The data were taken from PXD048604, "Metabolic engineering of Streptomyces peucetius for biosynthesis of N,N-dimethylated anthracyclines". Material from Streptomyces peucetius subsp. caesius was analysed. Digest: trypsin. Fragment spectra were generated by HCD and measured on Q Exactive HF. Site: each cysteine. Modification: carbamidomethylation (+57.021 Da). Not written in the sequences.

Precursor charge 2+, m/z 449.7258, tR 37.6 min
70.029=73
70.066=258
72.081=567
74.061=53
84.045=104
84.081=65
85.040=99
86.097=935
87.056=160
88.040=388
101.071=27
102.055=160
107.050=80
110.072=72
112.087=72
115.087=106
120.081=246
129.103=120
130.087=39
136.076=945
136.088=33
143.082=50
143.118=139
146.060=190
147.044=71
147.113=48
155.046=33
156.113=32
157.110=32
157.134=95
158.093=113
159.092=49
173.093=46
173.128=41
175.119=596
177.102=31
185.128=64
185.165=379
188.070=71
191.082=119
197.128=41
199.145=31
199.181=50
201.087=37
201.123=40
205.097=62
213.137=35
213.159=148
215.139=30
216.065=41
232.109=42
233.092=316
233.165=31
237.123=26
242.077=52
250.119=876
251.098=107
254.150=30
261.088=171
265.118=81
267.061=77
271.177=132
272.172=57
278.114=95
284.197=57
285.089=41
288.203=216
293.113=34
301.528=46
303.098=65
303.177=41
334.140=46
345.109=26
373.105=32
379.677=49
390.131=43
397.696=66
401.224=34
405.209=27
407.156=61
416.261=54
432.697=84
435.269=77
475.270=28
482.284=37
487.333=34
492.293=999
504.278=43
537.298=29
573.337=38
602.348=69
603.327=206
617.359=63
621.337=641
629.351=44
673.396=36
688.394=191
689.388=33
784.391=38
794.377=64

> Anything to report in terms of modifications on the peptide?
No modifications to list.

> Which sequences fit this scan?
NYEGFLR, probability 99%

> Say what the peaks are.
m/z 175.119: y1+ +R
m/z 288.203: y2+ +L
m/z 435.269: y3+ +F
m/z 492.293: y4+ +G
m/z 621.337: y5+ +E
m/z 278.114: b2+ +NY
m/z 407.156: b3+ +E
m/z 157.110: y1-H2O+
m/z 158.093: y1-NH3+
m/z 271.177: y2-NH3+
m/z 475.270: y4-NH3+
m/z 603.327: y5-H2O+
m/z 261.088: b2-NH3+
m/z 390.131: b3-NH3+
m/z 87.056: a1+
m/z 250.119: a2+
m/z 177.102: int GF-CO
m/z 205.097: int GF
m/z 265.118: int YE-CO
m/z 293.113: int YE
m/z 334.140: int EGF
m/z 84.045: E-H2O immonium
m/z 86.097: L/I immonium
m/z 102.055: E immonium
m/z 112.087: R-NH3 immonium
m/z 120.081: F immonium
m/z 136.076: Y immonium

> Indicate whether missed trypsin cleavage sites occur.
None were missed.

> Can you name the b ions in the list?
b2 and b3.

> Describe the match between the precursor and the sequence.
The m/z should be 449.7245 in theory, so the error is +2.9 ppm.

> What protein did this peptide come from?
Protein translocase subunit SecY (secY, A0ABY6ILH3), residues 433 to 439.